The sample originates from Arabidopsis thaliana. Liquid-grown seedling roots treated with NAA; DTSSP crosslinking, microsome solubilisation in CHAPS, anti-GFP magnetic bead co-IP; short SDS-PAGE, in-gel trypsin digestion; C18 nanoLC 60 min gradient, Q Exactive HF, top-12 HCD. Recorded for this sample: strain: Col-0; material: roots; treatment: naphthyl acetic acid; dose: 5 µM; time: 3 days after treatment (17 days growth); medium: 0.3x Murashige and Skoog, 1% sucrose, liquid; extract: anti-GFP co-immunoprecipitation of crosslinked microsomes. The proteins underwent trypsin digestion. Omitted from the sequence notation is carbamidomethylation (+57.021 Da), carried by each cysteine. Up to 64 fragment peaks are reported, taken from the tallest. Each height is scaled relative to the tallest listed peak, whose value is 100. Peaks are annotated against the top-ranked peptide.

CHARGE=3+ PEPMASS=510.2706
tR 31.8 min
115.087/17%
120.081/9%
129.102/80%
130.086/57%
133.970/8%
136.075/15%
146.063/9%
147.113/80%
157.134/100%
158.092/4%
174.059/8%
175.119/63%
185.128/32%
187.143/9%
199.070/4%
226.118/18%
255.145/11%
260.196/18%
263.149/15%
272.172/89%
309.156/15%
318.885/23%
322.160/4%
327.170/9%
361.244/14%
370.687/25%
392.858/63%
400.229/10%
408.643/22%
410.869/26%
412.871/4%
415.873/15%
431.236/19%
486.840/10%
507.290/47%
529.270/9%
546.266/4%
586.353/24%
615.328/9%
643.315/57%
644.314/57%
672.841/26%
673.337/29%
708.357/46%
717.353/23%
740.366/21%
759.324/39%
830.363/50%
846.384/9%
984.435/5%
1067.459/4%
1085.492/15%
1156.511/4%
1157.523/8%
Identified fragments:
- a2, 157.134
- y1, 147.113
- y1-18, 129.102
- y1-17, 130.086
- y9^2+, 507.290
- y13^2+, 708.357
- b2, 185.128
- y12^2+ isotope, 673.337
- y12^2+, 672.841
- y5, 586.353
- y2, 260.196
- y3, 361.244
- y11^2+, 615.328
Possible peptides:
#1 LADTDARAEPQTIK	0.99
Modified residues: none
Formula: C64H109N19O24
Explained intensity: 40%
Residues the ladder does not order: T4-D5, A6-E9, P10-Q11